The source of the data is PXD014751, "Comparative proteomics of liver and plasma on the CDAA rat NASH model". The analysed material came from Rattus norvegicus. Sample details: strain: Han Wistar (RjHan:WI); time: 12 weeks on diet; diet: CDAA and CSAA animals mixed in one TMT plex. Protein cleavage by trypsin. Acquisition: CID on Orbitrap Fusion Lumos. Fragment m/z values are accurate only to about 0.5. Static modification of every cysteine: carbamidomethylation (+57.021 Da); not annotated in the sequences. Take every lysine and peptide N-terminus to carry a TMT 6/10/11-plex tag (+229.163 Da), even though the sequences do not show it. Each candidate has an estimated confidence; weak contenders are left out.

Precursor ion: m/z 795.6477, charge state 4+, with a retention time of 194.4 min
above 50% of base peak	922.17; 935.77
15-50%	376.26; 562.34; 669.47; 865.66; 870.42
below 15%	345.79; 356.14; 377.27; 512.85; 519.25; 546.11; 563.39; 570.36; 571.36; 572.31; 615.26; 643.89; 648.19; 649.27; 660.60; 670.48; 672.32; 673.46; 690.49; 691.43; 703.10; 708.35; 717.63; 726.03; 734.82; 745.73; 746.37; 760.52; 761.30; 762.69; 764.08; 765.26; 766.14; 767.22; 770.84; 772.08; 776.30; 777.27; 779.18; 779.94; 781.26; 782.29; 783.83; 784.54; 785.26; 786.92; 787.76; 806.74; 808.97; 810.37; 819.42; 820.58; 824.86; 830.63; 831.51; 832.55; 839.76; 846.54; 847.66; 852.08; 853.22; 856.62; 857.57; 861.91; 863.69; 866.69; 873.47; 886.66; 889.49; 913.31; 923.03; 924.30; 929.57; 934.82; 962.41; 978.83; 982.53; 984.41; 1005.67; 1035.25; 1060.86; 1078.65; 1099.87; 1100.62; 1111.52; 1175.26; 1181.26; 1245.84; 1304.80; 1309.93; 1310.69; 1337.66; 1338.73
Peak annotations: [(376.26, "y1"), (562.34, "y2"), (563.39, "y2 iso1"), (669.47, "y8^2+"), (690.49, "y3"), (691.43, "y3 iso1"), (808.97, "b13^2+"), (819.42, "y4"), (820.58, "y4 iso1"), (865.66, "b14^2+"), (922.17, "b15^2+"), (982.53, "y5"), (1035.25, "b17^2+"), (1099.87, "b18^2+"), (1181.26, "b19^2+"), (1337.66, "y8"), (1338.73, "y8 iso1")]
Proposed sequence: FPTLEHCATGGESLLPEEYEQWK
ID confidence: high
Modified residues: only the fixed ones
Elemental formula: C138[13C]8H217N31[15N]2O44S
Precursor error: -2.2 ppm
Backbone bonds with an ion: 9 of 22
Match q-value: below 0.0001
Species: Rattus norvegicus
Observed mass: 3178.562 Da
Residues whose order the peaks leave open: F1-S13, P16-E17